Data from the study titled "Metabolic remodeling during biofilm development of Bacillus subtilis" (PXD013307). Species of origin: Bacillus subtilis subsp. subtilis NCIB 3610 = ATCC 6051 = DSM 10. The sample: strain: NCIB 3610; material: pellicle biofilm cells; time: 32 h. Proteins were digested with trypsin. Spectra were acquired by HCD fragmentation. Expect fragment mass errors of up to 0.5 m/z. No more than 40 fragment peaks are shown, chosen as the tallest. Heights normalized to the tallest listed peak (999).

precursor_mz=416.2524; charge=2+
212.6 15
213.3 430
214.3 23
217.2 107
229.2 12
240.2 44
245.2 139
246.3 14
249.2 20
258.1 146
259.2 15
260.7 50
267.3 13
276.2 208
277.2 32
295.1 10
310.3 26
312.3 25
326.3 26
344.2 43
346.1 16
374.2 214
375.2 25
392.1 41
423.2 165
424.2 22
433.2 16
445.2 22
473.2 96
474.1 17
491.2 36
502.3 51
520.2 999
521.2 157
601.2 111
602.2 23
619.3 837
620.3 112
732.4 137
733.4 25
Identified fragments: 276.2 is y2, 423.2 is y3, 520.2 is y4, 260.7 is y4^2, 619.3 is y5, 310.3 is y5^2, 732.4 is y6, 312.3 is b3, 258.1 is y2-H2O, 502.3 is y4-H2O, 424.2 is y3 iso1, 521.2 is y4 iso1, 620.3 is y5 iso1, 733.4 is y6 iso1
Candidates, best first:
1. VIVPFEK (prob. 0.98)
Chemical formula: C41H66N8O10
Precursor mass error: +0.1 ppm
Intensity explained: 66%
Cleavages seen: 5 of 6
Species: Bacillus subtilis
Precursor neutral mass: 830.490 Da
Stretches of unproven order: E6-K7